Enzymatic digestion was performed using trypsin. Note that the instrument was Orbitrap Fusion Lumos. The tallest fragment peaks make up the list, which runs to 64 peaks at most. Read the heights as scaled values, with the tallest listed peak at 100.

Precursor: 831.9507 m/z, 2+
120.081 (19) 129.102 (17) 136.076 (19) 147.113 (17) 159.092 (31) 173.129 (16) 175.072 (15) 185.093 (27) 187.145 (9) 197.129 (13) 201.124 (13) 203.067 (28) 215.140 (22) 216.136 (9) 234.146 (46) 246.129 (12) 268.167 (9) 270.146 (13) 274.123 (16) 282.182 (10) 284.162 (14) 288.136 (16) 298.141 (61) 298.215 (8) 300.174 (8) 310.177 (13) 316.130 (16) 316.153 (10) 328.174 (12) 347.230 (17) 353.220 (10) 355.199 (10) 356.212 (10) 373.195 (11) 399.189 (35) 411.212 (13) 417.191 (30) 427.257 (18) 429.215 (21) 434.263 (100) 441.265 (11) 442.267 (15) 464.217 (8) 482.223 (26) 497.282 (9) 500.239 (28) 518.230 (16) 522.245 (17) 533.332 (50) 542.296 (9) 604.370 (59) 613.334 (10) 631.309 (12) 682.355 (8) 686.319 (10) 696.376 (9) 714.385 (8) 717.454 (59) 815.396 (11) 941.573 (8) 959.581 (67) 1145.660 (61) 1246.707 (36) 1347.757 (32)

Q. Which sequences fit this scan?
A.
1. DSITTWEILAVSLSK	0.99

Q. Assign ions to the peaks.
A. y1-H2O 129.102 | y1 147.113 | W immonium 159.092 | int. SI-CO 173.129 | a2 175.072 | int. IT-CO 187.145 | int. IT-H2O 197.129 | int. SI 201.124 | b2 203.067 | int. IT 215.140 | y2-H2O 216.136 | y2 234.146 | int. TW 288.136 | b3-H2O 298.141 | int. ILA 298.215 | int. WE 316.130 | b3 316.153 | y3 347.230 | b4-H2O 399.189 | int. EILA 427.257 | int. WEI 429.215 | y4 434.263 | b5-H2O 500.239 | int. TTWE 518.230 | y5 533.332 | int. WEIL 542.296 | y6 604.370 | b6-H2O 686.319 | y7 717.454 | y9-H2O 941.573 | y9 959.581 | y10 1145.660 | y11 1246.707 | y12 1347.757

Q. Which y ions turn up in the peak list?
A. y1, y2, y3, y4, y5, y6, y7, y9, y10, y11 and y12.

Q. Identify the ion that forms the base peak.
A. The peak at m/z 434.263 belongs to y4, i.e. the last 4 residues (SLSK), charge 1+.

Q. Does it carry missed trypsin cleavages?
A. No missed cleavages.